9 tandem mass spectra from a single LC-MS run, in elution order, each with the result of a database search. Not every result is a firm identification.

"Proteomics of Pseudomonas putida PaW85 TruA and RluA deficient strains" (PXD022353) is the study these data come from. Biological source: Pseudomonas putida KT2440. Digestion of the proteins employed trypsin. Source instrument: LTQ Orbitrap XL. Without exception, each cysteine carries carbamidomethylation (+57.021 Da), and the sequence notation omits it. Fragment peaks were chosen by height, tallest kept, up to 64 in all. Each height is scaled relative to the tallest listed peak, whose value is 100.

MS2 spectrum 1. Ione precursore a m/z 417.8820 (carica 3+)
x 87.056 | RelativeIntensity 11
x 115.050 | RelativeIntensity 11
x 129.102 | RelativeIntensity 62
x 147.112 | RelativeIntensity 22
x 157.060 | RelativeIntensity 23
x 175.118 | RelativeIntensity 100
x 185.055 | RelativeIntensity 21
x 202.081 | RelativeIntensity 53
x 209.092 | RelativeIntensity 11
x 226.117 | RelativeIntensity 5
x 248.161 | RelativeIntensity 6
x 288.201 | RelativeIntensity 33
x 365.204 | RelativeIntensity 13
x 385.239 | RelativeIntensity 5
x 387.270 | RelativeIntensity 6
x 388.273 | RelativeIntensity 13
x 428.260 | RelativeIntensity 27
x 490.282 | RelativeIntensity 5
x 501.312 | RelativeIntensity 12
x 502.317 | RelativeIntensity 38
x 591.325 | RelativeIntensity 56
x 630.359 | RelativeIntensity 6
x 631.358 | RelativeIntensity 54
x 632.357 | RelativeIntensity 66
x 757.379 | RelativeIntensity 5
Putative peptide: unknown

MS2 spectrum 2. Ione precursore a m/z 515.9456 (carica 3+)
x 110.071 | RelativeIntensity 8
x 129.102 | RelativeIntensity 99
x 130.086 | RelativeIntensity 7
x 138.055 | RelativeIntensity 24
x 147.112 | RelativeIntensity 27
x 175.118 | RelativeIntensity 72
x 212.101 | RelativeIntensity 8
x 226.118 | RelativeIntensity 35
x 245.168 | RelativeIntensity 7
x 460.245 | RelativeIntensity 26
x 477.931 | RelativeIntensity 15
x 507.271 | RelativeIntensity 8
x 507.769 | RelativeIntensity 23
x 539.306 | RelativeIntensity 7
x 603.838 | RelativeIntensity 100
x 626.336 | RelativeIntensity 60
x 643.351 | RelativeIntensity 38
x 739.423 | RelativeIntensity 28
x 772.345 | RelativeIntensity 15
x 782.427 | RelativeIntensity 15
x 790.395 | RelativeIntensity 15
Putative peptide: NPQPNKQLSNIHR (very strong, 99%)
Elemental formula: C65H108N24O20
Mass error: -1.4 ppm
Explained intensity: 55%
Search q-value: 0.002
From protein: RNA binding protein (PP_4720, Q88DU9)
Location: 88-100
Organism: Pseudomonas putida
What each peak is: 110.07: immonium H; 175.12: y1; 212.10: b2; 226.12: int(PQ); 477.93: y12^3+; 539.31: y4; 603.84: y10^2+; 626.34: y5; 739.42: y6; 790.40: b7-NH3

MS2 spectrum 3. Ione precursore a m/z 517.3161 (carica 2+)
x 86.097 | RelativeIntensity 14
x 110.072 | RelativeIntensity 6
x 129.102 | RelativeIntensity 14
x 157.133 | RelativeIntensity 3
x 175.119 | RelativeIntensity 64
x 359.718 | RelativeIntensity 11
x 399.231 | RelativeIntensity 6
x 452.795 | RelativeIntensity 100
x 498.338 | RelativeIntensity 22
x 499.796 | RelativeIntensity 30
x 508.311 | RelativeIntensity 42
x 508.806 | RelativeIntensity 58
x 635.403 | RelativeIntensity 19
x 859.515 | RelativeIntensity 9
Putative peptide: EIRHPLIR (moderate, 80%) or something else (very weak, 20%)
What each peak is: 86.10: immonium L/I; 110.07: immonium H; 175.12: y1; 399.23: b3; 452.80: y7^2+; 498.34: y4; 508.31: precursor-H2O^2+; 508.81: precursor-NH3^2+; 635.40: y5; 859.52: b7

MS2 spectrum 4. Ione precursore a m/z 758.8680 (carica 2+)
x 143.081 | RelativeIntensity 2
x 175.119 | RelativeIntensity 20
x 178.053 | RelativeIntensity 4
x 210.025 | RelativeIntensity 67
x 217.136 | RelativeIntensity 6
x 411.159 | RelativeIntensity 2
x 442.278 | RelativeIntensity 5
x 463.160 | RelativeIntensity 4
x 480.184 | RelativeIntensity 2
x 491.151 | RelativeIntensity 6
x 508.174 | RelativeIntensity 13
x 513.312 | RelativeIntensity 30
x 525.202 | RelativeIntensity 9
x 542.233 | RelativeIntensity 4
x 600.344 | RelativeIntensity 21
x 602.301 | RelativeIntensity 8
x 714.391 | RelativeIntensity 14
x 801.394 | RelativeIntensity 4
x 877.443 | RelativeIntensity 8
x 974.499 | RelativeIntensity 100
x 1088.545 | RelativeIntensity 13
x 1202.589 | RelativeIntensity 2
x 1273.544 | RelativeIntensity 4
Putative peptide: no reliable match

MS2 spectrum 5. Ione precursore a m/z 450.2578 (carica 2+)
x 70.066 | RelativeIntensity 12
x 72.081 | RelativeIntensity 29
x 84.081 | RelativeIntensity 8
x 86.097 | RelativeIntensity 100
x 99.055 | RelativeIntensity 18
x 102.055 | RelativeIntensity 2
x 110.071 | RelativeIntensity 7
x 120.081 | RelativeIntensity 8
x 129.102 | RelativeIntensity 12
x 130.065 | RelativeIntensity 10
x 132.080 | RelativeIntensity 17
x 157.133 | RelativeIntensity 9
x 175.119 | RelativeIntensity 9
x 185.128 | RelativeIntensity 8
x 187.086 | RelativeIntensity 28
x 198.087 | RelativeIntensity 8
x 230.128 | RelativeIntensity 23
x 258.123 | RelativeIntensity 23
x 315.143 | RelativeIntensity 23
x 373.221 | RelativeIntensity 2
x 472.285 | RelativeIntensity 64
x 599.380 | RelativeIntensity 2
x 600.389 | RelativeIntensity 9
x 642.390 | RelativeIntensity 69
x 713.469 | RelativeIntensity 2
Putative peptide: AWGLPISR (weak, 55%) or something else (weak, 45%)
What each peak is: 70.07: immonium P; 86.10: immonium L/I; 175.12: y1; 230.13: a2; 258.12: b2; 315.14: b3; 472.29: y4; 642.39: y6

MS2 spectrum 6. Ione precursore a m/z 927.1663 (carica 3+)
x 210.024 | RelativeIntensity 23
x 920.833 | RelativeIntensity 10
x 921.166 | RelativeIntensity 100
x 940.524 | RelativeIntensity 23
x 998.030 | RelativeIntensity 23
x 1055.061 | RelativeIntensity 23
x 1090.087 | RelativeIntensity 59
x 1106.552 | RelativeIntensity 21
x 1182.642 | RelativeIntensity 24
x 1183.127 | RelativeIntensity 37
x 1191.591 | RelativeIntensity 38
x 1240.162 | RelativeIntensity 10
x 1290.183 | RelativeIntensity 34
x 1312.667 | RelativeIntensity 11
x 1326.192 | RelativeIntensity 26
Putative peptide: no reliable match

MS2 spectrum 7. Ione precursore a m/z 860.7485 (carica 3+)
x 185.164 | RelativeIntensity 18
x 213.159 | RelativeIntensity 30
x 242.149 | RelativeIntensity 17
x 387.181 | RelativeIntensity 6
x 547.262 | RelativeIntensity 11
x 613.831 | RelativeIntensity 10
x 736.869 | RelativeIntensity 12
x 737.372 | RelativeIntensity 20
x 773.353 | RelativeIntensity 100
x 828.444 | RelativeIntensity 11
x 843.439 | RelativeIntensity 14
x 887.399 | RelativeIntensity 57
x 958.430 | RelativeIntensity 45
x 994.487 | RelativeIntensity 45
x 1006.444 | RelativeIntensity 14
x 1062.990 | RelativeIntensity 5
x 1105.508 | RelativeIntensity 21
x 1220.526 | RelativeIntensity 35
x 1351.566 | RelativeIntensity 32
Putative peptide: no peptide assigned

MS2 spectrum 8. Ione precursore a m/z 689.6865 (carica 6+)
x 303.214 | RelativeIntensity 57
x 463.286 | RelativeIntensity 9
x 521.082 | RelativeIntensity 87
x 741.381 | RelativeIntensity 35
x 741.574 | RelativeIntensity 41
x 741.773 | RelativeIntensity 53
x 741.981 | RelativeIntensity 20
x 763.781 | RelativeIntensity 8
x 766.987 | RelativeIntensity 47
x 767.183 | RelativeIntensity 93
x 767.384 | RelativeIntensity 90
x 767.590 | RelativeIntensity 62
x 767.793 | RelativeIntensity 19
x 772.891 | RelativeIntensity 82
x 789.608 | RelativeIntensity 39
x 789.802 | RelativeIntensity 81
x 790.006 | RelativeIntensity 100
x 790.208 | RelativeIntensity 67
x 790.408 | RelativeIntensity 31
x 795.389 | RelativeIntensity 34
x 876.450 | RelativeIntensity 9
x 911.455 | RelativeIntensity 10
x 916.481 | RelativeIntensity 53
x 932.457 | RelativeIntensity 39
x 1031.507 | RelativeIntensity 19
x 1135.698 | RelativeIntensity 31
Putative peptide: unassigned

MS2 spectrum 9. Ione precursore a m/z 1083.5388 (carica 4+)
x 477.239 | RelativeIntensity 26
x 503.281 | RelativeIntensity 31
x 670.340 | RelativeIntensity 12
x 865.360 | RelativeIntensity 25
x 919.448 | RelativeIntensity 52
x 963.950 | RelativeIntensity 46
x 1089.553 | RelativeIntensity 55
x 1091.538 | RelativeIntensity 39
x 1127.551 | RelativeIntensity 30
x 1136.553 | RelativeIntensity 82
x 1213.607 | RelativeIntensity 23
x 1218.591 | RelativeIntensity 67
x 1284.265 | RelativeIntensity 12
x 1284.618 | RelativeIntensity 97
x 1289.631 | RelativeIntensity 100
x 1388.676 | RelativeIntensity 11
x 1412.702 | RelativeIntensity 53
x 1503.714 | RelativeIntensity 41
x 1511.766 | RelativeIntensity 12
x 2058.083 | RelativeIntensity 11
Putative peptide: unknown